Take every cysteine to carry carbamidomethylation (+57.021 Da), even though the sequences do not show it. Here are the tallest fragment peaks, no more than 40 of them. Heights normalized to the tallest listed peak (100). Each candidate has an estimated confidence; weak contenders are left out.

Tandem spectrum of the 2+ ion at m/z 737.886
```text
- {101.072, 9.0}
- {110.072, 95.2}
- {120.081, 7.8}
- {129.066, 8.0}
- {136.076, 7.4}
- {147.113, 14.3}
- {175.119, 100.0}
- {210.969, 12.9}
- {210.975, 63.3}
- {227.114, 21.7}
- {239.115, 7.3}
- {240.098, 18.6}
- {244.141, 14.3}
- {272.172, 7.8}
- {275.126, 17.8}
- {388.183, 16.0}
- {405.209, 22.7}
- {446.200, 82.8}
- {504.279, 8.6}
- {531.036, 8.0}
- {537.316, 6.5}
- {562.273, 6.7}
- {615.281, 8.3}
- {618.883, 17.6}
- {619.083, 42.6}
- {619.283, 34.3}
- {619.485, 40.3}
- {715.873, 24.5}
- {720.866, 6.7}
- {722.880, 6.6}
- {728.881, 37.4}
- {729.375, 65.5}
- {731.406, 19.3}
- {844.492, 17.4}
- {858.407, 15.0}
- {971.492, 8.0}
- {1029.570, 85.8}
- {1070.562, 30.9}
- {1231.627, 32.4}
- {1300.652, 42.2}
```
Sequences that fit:
#1 SRSDNALNLVTER 99%
Modified residues: none | Chemical formula: C59H103N21O23 | Monoisotopic mass: 1473.7536 Da | Share of listed intensity explained: 57% | From protein: Prickle-like protein 1 (PRICKLE1, Q96MT3) | Residues: 681-693 | Organism: Homo sapiens | Precursor neutral mass: 1473.757 Da
Annotation:
* 175.119 = y1
* 227.114 = b2-17
* 244.141 = b2
* 388.183 = y3-17
* 405.209 = y3
* 446.200 = b4
* 504.279 = y4
* 728.881 = precursor-18^2
* 729.375 = precursor-17^2
* 731.406 = y6
* 844.492 = y7
* 858.407 = b8
* 971.492 = b9
* 1029.570 = y9
* 1070.562 = b10
* 1231.627 = y11
* 1300.652 = b12

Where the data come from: Biological source: Homo sapiens. Digestion of the proteins employed trypsin. Fragmentation = HCD.